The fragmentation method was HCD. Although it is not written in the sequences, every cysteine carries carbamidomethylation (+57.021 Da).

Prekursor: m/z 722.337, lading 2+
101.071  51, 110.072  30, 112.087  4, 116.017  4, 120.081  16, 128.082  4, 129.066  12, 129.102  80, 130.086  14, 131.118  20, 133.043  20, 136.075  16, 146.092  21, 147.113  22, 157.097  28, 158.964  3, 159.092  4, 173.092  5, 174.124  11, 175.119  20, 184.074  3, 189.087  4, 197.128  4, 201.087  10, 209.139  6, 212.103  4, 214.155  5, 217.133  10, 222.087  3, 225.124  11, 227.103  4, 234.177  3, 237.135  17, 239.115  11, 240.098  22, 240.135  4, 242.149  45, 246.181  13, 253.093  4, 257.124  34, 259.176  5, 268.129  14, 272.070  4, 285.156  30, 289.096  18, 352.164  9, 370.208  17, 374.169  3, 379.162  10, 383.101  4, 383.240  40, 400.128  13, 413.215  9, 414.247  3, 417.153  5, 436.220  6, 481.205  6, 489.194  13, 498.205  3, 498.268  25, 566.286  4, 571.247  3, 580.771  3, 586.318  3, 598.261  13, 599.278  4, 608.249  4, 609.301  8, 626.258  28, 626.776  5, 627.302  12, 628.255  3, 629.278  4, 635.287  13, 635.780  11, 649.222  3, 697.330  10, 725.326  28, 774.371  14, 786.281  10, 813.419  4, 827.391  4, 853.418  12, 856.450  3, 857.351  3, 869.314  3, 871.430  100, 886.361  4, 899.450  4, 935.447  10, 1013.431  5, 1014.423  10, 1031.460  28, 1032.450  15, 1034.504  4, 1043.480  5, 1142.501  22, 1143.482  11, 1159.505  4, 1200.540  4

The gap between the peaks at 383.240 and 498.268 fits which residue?
Gap of 115.028 observed, consistent with residue mass 115.027 for aspartate (D).

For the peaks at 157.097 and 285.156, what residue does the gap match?
Difference 128.059, in line with glutamine (Q) (residue mass 128.059).

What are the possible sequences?
1. [+43.0058]-LQQCPFEDHVK (confident, 99%)

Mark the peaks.
- immonium Q, 101.071
- immonium H, 110.072
- immonium F, 120.081
- a(1), 129.102
- y(1)-NH3, 130.086
- immonium C(cam), 133.043
- y(1), 147.113
- b(1), 157.097
- internal HV-CO, 209.139
- internal HV, 237.135
- y(2), 246.181
- internal DH, 253.093
- internal QQ, 257.124
- b(2)-NH3, 268.129
- b(2), 285.156
- internal QC, 289.096
- internal DHV, 352.164
- internal PFE, 374.169
- y(3), 383.240
- b(3), 413.215
- internal QQC, 417.153
- y(7)(2+), 436.220
- internal EDHV, 481.205
- internal PFED, 489.194
- y(4), 498.268
- y(5)-H2O, 609.301
- internal PFEDH, 626.258
- y(5), 627.302
- y(10)-H2O(2+), 635.287
- y(10)-NH3(2+), 635.780
- internal PFEDHV, 725.326
- y(6), 774.371
- y(7)-H2O, 853.418
- y(7), 871.430
- y(8)-NH3, 1014.423
- y(8), 1031.460
- y(9)-NH3, 1142.501

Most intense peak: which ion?
Ion y(7) is the peak at m/z 871.430: the last 7 residues (PFEDHVK), charge 1+.